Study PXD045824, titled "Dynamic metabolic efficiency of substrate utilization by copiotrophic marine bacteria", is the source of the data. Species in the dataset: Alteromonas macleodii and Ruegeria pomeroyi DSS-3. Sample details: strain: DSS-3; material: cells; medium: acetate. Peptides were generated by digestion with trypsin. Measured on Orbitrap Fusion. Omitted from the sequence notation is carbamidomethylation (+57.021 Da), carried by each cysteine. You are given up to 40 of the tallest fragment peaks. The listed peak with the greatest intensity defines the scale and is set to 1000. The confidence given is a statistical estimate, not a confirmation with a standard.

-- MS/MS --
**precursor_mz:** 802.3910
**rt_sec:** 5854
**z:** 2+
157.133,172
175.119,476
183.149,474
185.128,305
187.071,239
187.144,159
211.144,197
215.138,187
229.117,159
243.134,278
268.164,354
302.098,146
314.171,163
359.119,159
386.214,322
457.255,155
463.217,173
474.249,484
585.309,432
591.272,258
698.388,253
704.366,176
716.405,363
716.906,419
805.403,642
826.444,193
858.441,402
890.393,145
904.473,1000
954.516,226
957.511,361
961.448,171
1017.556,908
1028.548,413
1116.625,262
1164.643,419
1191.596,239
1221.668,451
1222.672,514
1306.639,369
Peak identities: y1 at 175.119; y5 at 591.272; y7 at 805.403; y8 at 904.473; y9 at 1017.556; y10 at 1116.625; b2 at 187.071; b4 at 359.119; EGD internal at 302.098
Assignment: GEGDEVIVTLSEAER
How sure: almost certain, 98%
Modifications: none
Monoisotopic mass: 1602.7737 Da
Mass error: -3.9 ppm
Explained intensity: 31%
Bond coverage: 8 of 14
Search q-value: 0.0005
Source protein: Protein translocase subunit SecD (secD, Q5LR11)
Location: 163-177
Precursor neutral mass: 1602.767 Da
Order not shown by the fragments: G1-E2, G3-D4, T9-L10, S11-E14